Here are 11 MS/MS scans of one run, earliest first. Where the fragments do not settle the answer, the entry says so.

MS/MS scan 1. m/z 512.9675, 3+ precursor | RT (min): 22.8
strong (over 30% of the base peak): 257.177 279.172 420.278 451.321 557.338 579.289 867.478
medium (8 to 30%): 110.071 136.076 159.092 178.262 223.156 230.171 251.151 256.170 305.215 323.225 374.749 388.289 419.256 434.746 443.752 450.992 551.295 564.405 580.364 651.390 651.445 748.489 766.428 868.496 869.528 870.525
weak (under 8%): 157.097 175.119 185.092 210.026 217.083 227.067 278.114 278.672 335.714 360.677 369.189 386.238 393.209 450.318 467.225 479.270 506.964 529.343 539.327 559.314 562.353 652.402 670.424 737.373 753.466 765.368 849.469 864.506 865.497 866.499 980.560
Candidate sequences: not identified

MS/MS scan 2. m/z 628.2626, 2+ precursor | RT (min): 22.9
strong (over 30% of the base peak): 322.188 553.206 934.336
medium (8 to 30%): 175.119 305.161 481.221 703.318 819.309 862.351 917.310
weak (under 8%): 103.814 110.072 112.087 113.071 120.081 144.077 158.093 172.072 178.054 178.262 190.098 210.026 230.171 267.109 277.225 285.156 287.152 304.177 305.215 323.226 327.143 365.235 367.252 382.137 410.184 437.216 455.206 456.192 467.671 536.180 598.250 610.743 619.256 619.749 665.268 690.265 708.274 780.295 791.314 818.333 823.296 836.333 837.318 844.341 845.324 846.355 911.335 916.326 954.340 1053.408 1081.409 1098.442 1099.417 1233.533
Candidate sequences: no peptide assigned

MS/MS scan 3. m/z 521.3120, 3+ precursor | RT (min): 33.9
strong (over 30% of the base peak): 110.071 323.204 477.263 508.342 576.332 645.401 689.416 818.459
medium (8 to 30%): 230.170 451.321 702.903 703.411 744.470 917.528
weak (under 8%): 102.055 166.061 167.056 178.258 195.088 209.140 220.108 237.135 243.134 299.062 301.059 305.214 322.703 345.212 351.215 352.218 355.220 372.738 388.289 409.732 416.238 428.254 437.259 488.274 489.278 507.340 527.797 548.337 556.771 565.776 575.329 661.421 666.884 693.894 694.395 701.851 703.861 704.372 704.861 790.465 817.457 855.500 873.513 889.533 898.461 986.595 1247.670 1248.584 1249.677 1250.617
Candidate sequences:
#1 [TMTpro]-GDVIEVHGK[TMTpro], 0.99
Modified residues: a TMTpro tag on the N-terminus and a TMTpro tag on K9; Calculated monoisotopic mass: 1560.9121 Da; Bond coverage: 7 of 8; Order not shown by the fragments: G1-D2
Fragment matches: 451.32 [y1 +K[TMTpro]], 508.34 [y2 +G], 645.40 [y3 +H], 323.20 [y3²⁺], 744.47 [y4 +V], 372.74 [y4²⁺], 873.51 [y5 +E], 437.26 [y5²⁺], 986.60 [y6 +I], 477.26 [b2 +[TMTpro]-GD], 576.33 [b3 +V], 689.42 [b4 +I], 818.46 [b5 +E], 917.53 [b6 +V], 527.80 [b7²⁺ +H], 855.50 [y5-H2O], 428.25 [y5-H2O²⁺], 548.34 [a3], 661.42 [a4], 790.47 [a5], 889.53 [a6], 195.09 [int HG], 209.14 [int VH-CO], 237.14 [int VH], 243.13 [int IE], 102.06 [imm(E)], 110.07 [imm(H)], 305.21 [whole tag]

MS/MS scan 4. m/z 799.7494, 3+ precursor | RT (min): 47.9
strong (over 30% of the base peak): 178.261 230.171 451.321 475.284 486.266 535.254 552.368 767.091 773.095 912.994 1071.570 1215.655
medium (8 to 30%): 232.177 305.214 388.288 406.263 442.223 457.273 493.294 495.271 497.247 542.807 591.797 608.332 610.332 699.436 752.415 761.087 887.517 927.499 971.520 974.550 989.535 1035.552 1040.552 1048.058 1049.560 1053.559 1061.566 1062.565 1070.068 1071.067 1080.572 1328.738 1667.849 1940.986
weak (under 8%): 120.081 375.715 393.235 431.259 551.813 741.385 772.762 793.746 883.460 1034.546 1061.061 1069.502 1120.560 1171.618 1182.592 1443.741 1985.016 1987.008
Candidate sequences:
#1 [TMTpro]-TS[Phospho]PGRADLPGSSSTFTK[TMTpro], 0.99
Modified residues: a TMTpro tag on the N-terminus, phosphorylation on S2 and a TMTpro tag on K17; Calculated monoisotopic mass: 2396.2234 Da; Bond coverage: 10 of 16; Order not shown by the fragments: P3-R5, A6-D7, P9-S11, S13-T14
Fragment matches: 451.32 [y1 +K[TMTpro]], 552.37 [y2 +T], 699.44 [y3 +F], 887.52 [y5 +ST], 974.55 [y6 +S], 1215.66 [y9 +PGS], 608.33 [y9²⁺], 1328.74 [y10 +L], 912.99 [y15²⁺], 406.26 [b1 +[TMTpro]-T], 442.22 [b5²⁺], 1069.50 [b7 +AD], 535.25 [b7²⁺], 1182.59 [b8 +L], 591.80 [b8²⁺], 475.28 [b2-H3PO4], 393.24 [b5-H3PO4²⁺], 971.52 [b7-H3PO4], 486.27 [b7-H3PO4²⁺], 542.81 [b8-H3PO4²⁺], 767.09 [parent-H3PO4³⁺], 793.75 [parent-H2O³⁺], 497.25 [int PGRAD], 610.33 [int PGRADL], 120.08 [imm(F)], 305.21 [whole tag]

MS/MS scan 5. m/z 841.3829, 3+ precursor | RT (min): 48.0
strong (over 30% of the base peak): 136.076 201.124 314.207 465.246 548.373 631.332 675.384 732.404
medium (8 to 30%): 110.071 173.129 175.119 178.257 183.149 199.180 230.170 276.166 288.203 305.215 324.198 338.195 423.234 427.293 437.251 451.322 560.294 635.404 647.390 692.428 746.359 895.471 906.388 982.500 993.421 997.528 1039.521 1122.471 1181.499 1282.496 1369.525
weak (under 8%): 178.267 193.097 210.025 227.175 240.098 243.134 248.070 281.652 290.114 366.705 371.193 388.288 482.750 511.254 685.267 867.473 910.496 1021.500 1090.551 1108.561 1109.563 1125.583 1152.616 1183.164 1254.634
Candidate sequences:
#1 [TMTpro]-C[Carbamidomethyl]PIGYSGLSC[Carbamidomethyl]ESC[Carbamidomethyl]DAHFTR with an M+1 precursor, 0.99
Modified residues: a TMTpro tag on the N-terminus, carbamidomethylation on C1, carbamidomethylation on C10 and carbamidomethylation on C13; Calculated monoisotopic mass: 2520.1157 Da; Bond coverage: 17 of 18; Order not shown by the fragments: P2-I3
Fragment matches: 175.12 [y1 +R], 276.17 [y2 +T], 423.23 [y3 +F], 560.29 [y4 +H], 631.33 [y5 +A], 746.36 [y6 +D], 906.39 [y7 +C[Carbamidomethyl]], 993.42 [y8 +S], 1122.47 [y9 +E], 1282.50 [y10 +C[Carbamidomethyl]], 1369.53 [y11 +S], 685.27 [y11²⁺], 465.25 [b1 +[TMTpro]-C[Carbamidomethyl]], 675.38 [b3 +PI], 732.40 [b4 +G], 895.47 [b5 +Y], 982.50 [b6 +S], 1039.52 [b7 +G], 1152.62 [b8 +L], 1021.50 [b7-H2O], 437.25 [a1], 647.39 [a3], 867.47 [a5], 173.13 [int LS-CO], 201.12 [int LS], 248.07 [int SC[Carbamidomethyl]], 110.07 [imm(H)], 136.08 [imm(Y)], 305.22 [whole tag]

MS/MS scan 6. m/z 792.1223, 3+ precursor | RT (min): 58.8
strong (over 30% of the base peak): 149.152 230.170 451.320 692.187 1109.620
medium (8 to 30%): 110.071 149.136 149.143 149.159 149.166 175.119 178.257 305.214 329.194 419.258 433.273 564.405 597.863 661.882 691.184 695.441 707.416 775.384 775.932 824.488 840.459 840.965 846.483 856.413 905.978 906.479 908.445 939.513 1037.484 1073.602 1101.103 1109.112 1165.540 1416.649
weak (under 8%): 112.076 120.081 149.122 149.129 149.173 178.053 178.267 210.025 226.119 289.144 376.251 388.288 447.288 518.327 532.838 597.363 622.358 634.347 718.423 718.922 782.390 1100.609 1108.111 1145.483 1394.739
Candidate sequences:
#1 [TMTpro]-NVK[TMTpro]NEEIDEMIK[TMTpro], 0.99
Modified residues: a TMTpro tag on the N-terminus, a TMTpro tag on K3 and a TMTpro tag on K12; Calculated monoisotopic mass: 2373.3395 Da; Bond coverage: 10 of 11; Order not shown by the fragments: K3-N4
Fragment matches: 451.32 [y1 +K[TMTpro]], 564.41 [y2 +I], 695.44 [y3 +M], 824.49 [y4 +E], 939.51 [y5 +D], 419.26 [b1 +[TMTpro]-N], 518.33 [b2 +V], 532.84 [b4²⁺ +K[TMTpro]N], 597.36 [b5²⁺ +E], 661.88 [b6²⁺ +E], 718.42 [b7²⁺ +I], 775.93 [b8²⁺ +D], 840.46 [b9²⁺ +E], 905.98 [b10²⁺ +M], 305.21 [whole tag], 597.86 [b5²⁺ 13C], 718.92 [b7²⁺ 13C], 840.97 [b9²⁺ 13C], 906.48 [b10²⁺ 13C]

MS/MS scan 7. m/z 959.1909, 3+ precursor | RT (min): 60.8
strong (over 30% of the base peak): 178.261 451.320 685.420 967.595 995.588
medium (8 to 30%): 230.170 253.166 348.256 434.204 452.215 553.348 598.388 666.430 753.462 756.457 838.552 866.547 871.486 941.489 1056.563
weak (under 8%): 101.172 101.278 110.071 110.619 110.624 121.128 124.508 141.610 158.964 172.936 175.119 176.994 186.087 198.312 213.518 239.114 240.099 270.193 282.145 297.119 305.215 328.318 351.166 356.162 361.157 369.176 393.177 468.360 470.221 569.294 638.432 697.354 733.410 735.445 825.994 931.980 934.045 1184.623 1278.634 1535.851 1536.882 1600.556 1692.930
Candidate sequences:
#1 LRSPVISIEPPSSTVQQGQDASFK[TMTpro], 0.99
Modified residues: a TMTpro tag on K24; Calculated monoisotopic mass: 2874.5412 Da; Bond coverage: 13 of 23; Order not shown by the fragments: L1-R2, S3-V5, P10-Q16, G18-Q19
Fragment matches: 451.32 [y1 +K[TMTpro]], 598.39 [y2 +F], 685.42 [y3 +S], 756.46 [y4 +A], 871.49 [y5 +D], 1056.56 [y7 +GQ], 1184.62 [y8 +Q], 270.19 [b2 +LR], 553.35 [b5 +SPV], 666.43 [b6 +I], 753.46 [b7 +S], 866.55 [b8 +I], 995.59 [b9 +E], 931.98 [y15-H2O²⁺], 253.17 [b2-NH3], 735.45 [b7-H2O], 638.43 [a6], 838.55 [a8], 967.60 [a9], 186.09 [int QG], 282.15 [int PPS], 369.18 [int PPSS], 470.22 [int PPSST], 569.29 [int PPSSTV], 305.22 [whole tag]

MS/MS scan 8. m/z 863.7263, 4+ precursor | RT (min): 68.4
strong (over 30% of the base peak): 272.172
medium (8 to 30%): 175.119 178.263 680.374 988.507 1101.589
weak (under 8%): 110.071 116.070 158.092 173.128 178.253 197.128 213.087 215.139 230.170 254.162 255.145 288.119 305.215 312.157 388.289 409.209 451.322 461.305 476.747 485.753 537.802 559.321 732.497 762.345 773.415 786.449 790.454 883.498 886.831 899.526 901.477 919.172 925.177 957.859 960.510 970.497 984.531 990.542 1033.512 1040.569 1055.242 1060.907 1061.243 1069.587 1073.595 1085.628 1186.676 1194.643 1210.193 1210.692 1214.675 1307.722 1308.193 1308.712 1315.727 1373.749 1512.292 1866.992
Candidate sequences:
#1 STTLRVDQSILTGESVSVIK[TMTpro]HTDPVPDPR, 0.90
Modified residues: a TMTpro tag on K20; Calculated monoisotopic mass: 3450.8643 Da; Bond coverage: 12 of 28; Order not shown by the fragments: S1-R5, V6-D7, E14-K20, H21-D23, P24-D27
Fragment matches: 175.12 [y1 +R], 272.17 [y2 +P], 680.37 [y6], 1033.51 [y9 +HTD], 1040.57 [y16²⁺], 559.32 [b5], 773.42 [b7 +VD], 901.48 [b8 +Q], 988.51 [b9 +S], 1101.59 [b10 +I], 1214.68 [b11 +L], 1315.73 [b12 +T], 1210.19 [b20²⁺], 1060.91 [b27³⁺], 158.09 [y1-NH3], 254.16 [y2-H2O], 255.15 [y2-NH3], 970.50 [b9-H2O], 485.75 [b9-H2O²⁺], 960.51 [a9], 1073.60 [a10], 1186.68 [a11], 197.13 [int PV], 213.09 [int DP], 215.14 [int TL], 288.12 [int TGE], 312.16 [int DPV], 409.21 [int DPVP], 732.50 [int SVIK[TMTpro]], 786.45 [int K[TMTpro]HTD], 110.07 [imm(H)], 305.22 [whole tag], 1210.69 [b20²⁺ 13C]

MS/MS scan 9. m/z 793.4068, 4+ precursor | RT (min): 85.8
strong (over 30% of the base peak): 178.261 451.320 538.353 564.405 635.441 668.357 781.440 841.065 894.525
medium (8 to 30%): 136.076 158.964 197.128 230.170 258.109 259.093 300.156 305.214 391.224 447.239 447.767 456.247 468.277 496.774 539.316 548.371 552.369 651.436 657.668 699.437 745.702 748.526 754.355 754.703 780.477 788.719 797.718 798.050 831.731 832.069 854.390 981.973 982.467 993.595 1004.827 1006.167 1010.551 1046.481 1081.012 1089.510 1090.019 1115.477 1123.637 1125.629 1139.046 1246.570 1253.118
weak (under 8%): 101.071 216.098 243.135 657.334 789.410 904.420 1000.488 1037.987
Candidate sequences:
#1 [TMTpro]-YAELLVSQGVVNQPEYEEEISK[TMTpro], carrying a calcium ion in place of two protons (+37.947 Da) at an undetermined site, 0.90
Fragment matches: 451.32 [y1 +K[TMTpro]], 538.35 [y2 +S], 651.44 [y3 +I], 780.48 [y4 +E], 854.39 [y11²⁺], 981.97 [y14²⁺ +GVV], 1089.51 [y16²⁺ +SQ], 1139.05 [y17²⁺ +V], 468.28 [b1 +[TMTpro]-Y], 539.32 [b2 +A], 668.36 [b3 +E], 781.44 [b4 +L], 894.53 [b5 +L], 993.60 [b6 +V], 216.10 [int SQ], 243.14 [int EL], 259.09 [int EE], 101.07 [imm(Q)], 136.08 [imm(Y)], 305.21 [whole tag], 982.47 [y14²⁺ 13C], 1090.02 [y16²⁺ 13C]

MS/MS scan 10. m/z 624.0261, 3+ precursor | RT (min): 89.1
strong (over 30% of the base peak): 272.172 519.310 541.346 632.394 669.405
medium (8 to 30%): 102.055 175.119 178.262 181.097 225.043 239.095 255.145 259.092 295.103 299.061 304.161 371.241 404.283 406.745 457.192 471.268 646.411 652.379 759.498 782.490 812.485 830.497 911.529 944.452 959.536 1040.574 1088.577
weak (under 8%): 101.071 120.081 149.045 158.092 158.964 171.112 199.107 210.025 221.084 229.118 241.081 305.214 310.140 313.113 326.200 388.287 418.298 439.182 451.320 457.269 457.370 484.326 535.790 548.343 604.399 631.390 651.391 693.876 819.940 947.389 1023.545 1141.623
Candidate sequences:
#1 [TMTpro]-VDLPTEELQGLVPR, 0.99
Modified residues: a TMTpro tag on the N-terminus; Calculated monoisotopic mass: 1869.0532 Da; Bond coverage: 13 of 13; Order not shown by the fragments: none
Fragment matches: 175.12 [y1 +R], 272.17 [y2 +P], 371.24 [y3 +V], 484.33 [y4 +L], 541.35 [y5 +G], 669.41 [y6 +Q], 782.49 [y7 +L], 911.53 [y8 +E], 1040.57 [y9 +E], 1141.62 [y10 +T], 404.28 [b1 +[TMTpro]-V], 519.31 [b2 +D], 632.39 [b3 +L], 830.50 [b5 +PT], 959.54 [b6 +E], 1088.58 [b7 +E], 158.09 [y1-NH3], 255.15 [y2-NH3], 652.38 [y6-NH3], 1023.55 [y9-NH3], 812.49 [b5-H2O], 604.40 [a3], 171.11 [int GL], 181.10 [int PT-H2O], 199.11 [int PT], 229.12 [int DL], 241.08 [int EE-H2O], 259.09 [int EE], 457.19 [int PTEE], 101.07 [imm(Q)], 102.06 [imm(E)], 305.21 [whole tag]

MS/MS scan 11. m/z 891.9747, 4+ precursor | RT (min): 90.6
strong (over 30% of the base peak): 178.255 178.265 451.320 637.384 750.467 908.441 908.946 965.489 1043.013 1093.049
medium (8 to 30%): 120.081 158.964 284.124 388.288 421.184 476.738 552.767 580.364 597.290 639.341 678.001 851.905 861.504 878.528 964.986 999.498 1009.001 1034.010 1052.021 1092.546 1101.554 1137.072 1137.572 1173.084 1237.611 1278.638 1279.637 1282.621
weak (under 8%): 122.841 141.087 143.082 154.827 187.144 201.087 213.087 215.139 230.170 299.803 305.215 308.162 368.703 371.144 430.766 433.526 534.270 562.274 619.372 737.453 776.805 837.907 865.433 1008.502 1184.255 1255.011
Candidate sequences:
#1 [TMTpro]-GNYPQ[Deamidated]SSTAAPDHALLSSVAAETLQLGEK[TMTpro], 0.95
Modified residues: a TMTpro tag on the N-terminus, deamidation on Q5 and a TMTpro tag on K29; Calculated monoisotopic mass: 3563.8605 Da; Bond coverage: 15 of 28; Order not shown by the fragments: G1-Y3, P4-Q5, S6-A10, P11-A14, A21-L24
Fragment matches: 451.32 [y1 +K[TMTpro]], 580.36 [y2 +E], 637.38 [y3 +G], 750.47 [y4 +L], 878.53 [y5 +Q], 639.34 [b3 +[TMTpro]-GNY], 865.43 [b5 +PQ[Deamidated]], 1282.62 [b10], 851.91 [b14²⁺], 908.44 [b15²⁺ +L], 964.99 [b16²⁺ +L], 1008.50 [b17²⁺ +S], 1052.02 [b18²⁺ +S], 1101.55 [b19²⁺ +V], 1137.07 [b20²⁺ +A], 619.37 [y3-H2O], 861.50 [y5-NH3], 430.77 [y5-H2O²⁺], 999.50 [b17-H2O²⁺], 1043.01 [b18-H2O²⁺], 1092.55 [b19-H2O²⁺], 1093.05 [b19-NH3²⁺], 1278.64 [b23-H2O²⁺], 143.08 [int AA], 187.14 [int TL-CO], 201.09 [int AE], 213.09 [int PD], 215.14 [int TL], 284.12 [int APD], 421.18 [int APDH], 534.27 [int PDHAL], 305.22 [whole tag], 908.95 [b15²⁺ 13C], 1009.00 [b17²⁺ 13C], 1137.57 [b20²⁺ 13C]

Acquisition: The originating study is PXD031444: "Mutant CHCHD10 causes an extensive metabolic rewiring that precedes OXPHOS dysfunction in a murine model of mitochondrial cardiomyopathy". The sample analysed here came from Mus musculus. Recorded for this sample: material: heart. Enzymatic digestion was performed using trypsin. Instrument: Orbitrap Fusion Lumos; fragmentation: HCD.